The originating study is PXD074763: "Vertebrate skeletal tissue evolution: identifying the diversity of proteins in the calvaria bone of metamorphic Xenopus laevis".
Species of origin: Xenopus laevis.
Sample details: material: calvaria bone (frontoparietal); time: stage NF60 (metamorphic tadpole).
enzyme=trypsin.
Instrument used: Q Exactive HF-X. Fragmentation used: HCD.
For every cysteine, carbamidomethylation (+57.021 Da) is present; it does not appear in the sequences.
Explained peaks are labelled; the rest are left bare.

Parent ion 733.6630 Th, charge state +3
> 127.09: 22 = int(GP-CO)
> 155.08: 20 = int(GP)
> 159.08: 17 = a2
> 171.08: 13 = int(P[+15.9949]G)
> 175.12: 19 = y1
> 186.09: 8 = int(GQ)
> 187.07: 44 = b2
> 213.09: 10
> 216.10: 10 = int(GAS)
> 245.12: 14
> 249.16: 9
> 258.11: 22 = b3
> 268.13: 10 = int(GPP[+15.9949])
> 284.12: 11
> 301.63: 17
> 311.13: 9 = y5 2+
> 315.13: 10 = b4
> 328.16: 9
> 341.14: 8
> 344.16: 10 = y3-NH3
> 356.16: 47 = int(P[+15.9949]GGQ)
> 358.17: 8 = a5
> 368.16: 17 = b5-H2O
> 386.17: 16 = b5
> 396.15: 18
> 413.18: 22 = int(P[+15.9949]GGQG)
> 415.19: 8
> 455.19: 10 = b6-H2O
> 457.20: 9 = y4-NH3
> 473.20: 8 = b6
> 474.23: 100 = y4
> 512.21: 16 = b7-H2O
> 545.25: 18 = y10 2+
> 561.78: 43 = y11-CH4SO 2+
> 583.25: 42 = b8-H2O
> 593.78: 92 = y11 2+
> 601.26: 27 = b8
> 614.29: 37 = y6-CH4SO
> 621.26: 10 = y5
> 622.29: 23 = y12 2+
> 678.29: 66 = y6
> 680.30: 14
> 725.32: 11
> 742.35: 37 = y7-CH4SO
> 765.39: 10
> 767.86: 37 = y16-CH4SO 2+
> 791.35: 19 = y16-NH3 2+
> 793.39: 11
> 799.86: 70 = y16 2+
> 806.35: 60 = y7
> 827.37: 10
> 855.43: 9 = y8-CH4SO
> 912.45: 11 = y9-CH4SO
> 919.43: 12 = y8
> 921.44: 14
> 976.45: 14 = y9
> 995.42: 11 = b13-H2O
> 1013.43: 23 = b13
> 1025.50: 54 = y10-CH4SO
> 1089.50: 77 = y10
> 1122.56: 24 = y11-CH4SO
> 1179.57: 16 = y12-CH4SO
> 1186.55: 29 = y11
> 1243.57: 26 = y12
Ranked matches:
1) GEAGASGAP[+15.9949]GGQGPP[+15.9949]GLQGM[+15.9949]P[+15.9949]GER: 0.70